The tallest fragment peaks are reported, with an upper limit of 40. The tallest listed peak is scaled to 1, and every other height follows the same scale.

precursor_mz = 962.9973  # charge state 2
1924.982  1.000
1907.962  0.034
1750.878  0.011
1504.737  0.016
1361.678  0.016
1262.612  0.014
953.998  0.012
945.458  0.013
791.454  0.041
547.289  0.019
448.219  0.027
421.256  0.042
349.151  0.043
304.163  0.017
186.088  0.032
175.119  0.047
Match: GQYVVVNASTDVRDFVR - good
Modified residues: none; Calculated monoisotopic mass: 1923.9803 Da; Precursor mass error: -0.1 ppm; Explained intensity: 95%; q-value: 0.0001; Observed mass: 1923.980 Da; Order taken from the database: G1-Q2, V6-D11, V12-D14, F15-V16
Assignments: 175.12 -> y1, 186.09 -> b2, 349.15 -> b3, 421.26 -> y3, 448.22 -> b4, 547.29 -> b5, 791.45 -> y6, 954.00 -> precursor-H2O^2, 1262.61 -> y11-NH3, 1361.68 -> y12-NH3, 1504.74 -> b14, 1750.88 -> b16, 1924.98 -> precursor

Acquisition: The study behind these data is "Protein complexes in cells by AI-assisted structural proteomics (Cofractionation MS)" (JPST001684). Source organism: Bacillus subtilis subsp. subtilis str. 168. Conditions of this sample: strain: 168. The protease used was trypsin. Measurements were performed with Q Exactive as the instrument.